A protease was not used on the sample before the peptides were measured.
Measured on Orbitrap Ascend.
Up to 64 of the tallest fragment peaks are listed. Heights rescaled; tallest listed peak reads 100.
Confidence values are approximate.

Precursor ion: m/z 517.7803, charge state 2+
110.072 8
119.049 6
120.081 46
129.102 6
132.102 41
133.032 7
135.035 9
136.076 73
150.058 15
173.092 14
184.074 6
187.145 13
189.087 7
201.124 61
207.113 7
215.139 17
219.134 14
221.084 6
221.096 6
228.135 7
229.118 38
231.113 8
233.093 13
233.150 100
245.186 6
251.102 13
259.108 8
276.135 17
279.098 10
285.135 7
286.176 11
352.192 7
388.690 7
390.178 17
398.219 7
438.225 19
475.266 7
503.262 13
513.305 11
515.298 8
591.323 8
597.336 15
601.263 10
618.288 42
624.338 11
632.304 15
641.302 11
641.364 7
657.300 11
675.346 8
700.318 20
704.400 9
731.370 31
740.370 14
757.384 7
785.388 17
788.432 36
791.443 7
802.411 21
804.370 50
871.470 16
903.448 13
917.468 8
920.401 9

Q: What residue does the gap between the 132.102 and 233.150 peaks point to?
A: Gap: 101.048 | Match: threonine (T) | Residue mass: 101.048

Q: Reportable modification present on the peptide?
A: No modification to report.

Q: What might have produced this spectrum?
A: VEFQNLATL
Estimated confidence: firm, 99%

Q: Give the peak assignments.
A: 233.15 = y2; 201.12 = a2; 120.08 = F immonium; 618.29 = b5; 132.10 = y1; 229.12 = b2; 788.43 = y7-H2O; 731.37 = b6; 802.41 = b7; 390.18 = int. FQN; 785.39 = b7-NH3; 215.14 = y2-H2O; 276.14 = int. FQ; 173.09 = int. AT; 503.26 = int. FQNL; 286.18 = y3-H2O; 513.31 = y5-H2O; 601.26 = b5-NH3; 917.47 = y8-H2O; 228.14 = int. NL; 641.36 = y6-H2O